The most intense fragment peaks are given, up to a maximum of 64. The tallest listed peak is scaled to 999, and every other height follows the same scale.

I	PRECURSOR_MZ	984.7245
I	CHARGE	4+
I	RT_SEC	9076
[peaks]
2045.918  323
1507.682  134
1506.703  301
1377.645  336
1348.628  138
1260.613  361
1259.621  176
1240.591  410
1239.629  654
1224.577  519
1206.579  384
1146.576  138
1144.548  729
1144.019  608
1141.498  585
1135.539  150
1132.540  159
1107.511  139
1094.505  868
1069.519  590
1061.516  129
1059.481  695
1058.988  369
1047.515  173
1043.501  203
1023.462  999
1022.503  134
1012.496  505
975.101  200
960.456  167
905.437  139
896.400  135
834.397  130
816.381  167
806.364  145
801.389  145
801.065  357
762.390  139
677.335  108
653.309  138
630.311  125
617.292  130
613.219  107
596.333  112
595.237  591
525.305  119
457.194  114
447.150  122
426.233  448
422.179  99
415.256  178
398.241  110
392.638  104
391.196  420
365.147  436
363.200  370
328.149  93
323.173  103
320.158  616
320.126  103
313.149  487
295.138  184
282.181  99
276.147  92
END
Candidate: VYGAPETELTYPTNIVAAPLAEEEHVSSATSITECDK
Certainty: 0.90
Elemental formula: C171H267N41O63S; Precursor mass error: +0.5 ppm; Intensity explained: 61%; Bonds covered: 16 of 36; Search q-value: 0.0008; Measured neutral mass: 3934.869 Da; Stretches of unproven order: V1-G3, P5-E6, T7-L9, P12-I15, P19-E24, S27-A29, T30-I32, T33-E34, C35-K37
Labelled peaks:
mz,ion
282.181,int APL
295.138,int PTN-H2O
313.149,int PTN
320.158,b3
328.149,int PET
363.200,a4
365.147,y3
391.196,b4
398.241,int NIVA
426.233,int PTNI
457.194,int PETE
525.305,int PTNIV
595.237,y5
617.292,b6
896.400,y8
960.456,b9
1023.462,y19++
1043.501,b10-H2O
1058.988,y20++
1059.481,y20++ isotope
1061.516,b10
1094.505,y21++
1135.539,y22-NH3++
1141.498,y11
1144.019,y22++
1206.579,b11-H2O
1224.577,b11
1240.591,y12
1377.645,y13
2045.918,y19

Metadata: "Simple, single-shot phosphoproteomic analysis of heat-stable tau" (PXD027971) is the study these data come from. The study covers Macaca mulatta and Rattus norvegicus. Conditions of this sample: material: dorsolateral prefrontal cortex; time: 15.5 years of age; age group: young; extract: heat-stable fraction, total lysate (unenriched). Proteins were proteolysed with trypsin. MS instrument: Q Exactive.